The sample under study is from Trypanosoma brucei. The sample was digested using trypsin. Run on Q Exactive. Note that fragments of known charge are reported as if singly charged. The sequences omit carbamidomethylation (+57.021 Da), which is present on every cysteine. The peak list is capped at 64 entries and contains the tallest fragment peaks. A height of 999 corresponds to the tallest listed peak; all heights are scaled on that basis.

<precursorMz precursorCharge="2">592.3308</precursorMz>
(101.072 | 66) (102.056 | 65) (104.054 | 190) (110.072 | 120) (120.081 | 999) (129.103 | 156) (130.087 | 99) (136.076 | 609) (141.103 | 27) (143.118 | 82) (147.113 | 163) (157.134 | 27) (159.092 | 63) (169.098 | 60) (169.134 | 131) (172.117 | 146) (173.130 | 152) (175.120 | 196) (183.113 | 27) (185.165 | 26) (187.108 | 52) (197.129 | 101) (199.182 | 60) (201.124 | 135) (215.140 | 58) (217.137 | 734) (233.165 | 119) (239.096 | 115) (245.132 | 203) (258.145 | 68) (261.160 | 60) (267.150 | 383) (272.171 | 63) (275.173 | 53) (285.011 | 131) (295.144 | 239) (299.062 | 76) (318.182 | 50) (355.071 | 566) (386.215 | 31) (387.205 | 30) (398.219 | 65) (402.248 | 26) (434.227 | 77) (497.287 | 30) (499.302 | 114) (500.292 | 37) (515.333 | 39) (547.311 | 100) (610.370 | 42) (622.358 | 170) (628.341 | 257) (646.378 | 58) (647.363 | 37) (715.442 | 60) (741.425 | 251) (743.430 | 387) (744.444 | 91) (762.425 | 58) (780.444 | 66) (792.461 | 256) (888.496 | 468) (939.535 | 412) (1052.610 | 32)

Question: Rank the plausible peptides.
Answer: MLFGIFSIQK
Estimated probability: 0.99

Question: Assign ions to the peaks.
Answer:
F immonium: 120.081
a2: 217.137
y8: 939.535
y7: 792.461
b2: 245.132
M immonium: 104.054
y5: 622.358
y1: 147.113
y1-H2O: 129.103
y1-NH3: 130.087
y2-NH3: 258.145
Q immonium: 101.072
y2: 275.173
int(LFG): 318.182
y9: 1052.610

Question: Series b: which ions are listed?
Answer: b2.

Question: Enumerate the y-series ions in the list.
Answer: y1, y2, y5, y7, y8 and y9.

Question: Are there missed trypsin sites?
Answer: Zero.

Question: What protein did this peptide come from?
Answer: Protein TAX-1 (TAX-1, Q38DX5), residues 281 to 290.